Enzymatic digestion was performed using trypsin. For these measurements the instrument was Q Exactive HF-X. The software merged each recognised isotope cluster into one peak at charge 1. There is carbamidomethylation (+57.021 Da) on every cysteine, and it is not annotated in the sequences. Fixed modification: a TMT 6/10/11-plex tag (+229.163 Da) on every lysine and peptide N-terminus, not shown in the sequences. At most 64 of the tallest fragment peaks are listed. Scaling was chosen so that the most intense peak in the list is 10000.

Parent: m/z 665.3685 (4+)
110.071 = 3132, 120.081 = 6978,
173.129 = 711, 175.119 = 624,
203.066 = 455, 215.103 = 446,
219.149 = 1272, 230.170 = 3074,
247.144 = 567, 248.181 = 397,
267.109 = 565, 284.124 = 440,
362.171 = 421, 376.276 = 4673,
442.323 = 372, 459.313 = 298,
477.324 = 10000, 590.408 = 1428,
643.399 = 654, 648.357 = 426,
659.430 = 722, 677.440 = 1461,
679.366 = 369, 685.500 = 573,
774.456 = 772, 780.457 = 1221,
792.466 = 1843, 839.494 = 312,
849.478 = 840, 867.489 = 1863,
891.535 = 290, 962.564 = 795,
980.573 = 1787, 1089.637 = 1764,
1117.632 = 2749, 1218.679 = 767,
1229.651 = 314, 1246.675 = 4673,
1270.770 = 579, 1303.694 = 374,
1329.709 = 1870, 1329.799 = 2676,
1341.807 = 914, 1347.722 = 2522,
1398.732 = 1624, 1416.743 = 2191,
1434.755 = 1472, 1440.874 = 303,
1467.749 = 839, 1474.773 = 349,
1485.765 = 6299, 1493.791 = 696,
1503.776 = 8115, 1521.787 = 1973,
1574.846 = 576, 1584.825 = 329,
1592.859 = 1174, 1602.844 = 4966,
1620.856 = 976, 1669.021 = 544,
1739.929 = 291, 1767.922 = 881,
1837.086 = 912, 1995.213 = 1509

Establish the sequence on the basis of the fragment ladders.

The neutral mass of the precursor (m/z 665.3685, 4+) is 2657.445 Da.

y fragments, read from the C-terminus, starting with one water and one proton (19.018):
y1 376.276: +357.258 = K(+229.16)
y2 477.324: +101.048 = T
y3 590.408: +113.084 = L/I
y4 677.440: +87.032 = S
y5 792.466: +115.026 = D
y6 891.535: +99.069 = V
MH+ exceeds the last y ion by 1766.92, corresponding to a gap (residues unknown)

b ladder as read from the N-terminus, with a proton (1.007) as the base:
b2 442.323: +441.316 = a gap, perhaps L/I + V, after taking off the terminal +229.16
b4 643.399: +201.076 = a gap, perhaps N + S
b5 780.457: +137.058 = H
b6 867.489: +87.032 = S
b7 980.573: +113.084 = L/I
b8 1117.632: +137.059 = H
b9 1246.675: +129.043 = E
b10 1347.722: +101.047 = T
b11 1434.755: +87.033 = S
b12 1521.787: +87.032 = S
b13 1620.856: +99.069 = V
b14 1767.922: +147.066 = F

Putting the steps together: [gap 441.316][gap 201.076]HSLHETSSVFVDSLTK. This is not a full sequence. L = Leu or Ile.

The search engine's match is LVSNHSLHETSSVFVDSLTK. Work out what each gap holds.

[TMT6plex]-LV accounts for the 441.316 gap (calc. 441.315).
SN accounts for the 201.076 gap (calc. 201.075).
The whole peptide comes to 2657.443 Da, against 2657.445 measured.

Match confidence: confident, 99%
Ion assignments: 110.07 H immonium; 120.08 F immonium; 203.07 int. DS; 215.10 int. VD; 219.15 int. VF-CO; 230.17 intact tag; 247.14 int. VF; 267.11 int. HE; 362.17 int. FVD; 376.28 y(1)+; 442.32 b(2)+; 459.31 y(2)-H2O+; 477.32 y(2)+; 590.41 y(3)+; 643.40 b(4)+; 659.43 y(4)-H2O+; 677.44 y(4)+; 774.46 y(5)-H2O+; 780.46 b(5)+; 792.47 y(5)+; 839.49 a(6)+; 849.48 b(6)-H2O+; 867.49 b(6)+; 891.54 y(6)+; 962.56 b(7)-H2O+; 980.57 b(7)+; 1089.64 a(8)+; 1117.63 b(8)+; 1218.68 a(9)+; 1229.65 b(9)-NH3+; 1246.68 b(9)+; 1329.71 b(10)-H2O+; 1347.72 b(10)+; 1416.74 b(11)-H2O+; 1434.76 b(11)+; 1493.79 a(12)+; 1503.78 b(12)-H2O+; 1521.79 b(12)+; 1592.86 a(13)+; 1602.84 b(13)-H2O+; 1620.86 b(13)+; 1739.93 a(14)+; 1767.92 b(14)+